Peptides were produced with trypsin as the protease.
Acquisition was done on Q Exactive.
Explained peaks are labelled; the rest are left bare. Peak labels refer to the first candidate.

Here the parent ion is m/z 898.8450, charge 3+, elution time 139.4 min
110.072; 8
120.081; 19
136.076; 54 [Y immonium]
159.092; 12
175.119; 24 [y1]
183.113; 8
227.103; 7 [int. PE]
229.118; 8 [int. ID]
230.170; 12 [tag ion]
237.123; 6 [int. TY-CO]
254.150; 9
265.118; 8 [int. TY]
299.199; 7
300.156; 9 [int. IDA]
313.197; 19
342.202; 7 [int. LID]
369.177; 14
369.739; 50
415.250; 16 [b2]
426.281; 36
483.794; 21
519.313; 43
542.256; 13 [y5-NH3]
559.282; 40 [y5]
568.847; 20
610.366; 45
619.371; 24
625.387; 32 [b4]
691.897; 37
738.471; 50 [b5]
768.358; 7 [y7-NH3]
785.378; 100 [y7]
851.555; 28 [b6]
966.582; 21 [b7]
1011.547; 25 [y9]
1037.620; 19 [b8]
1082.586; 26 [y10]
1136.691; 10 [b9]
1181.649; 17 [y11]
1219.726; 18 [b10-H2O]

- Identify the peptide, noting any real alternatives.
  1. (+229.16)-ANPLLIDAVTYLVALIPEPSAER	99%

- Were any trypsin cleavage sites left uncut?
  No site was missed.

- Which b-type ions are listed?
  b2, b4, b5, b6, b7, b8 and b9.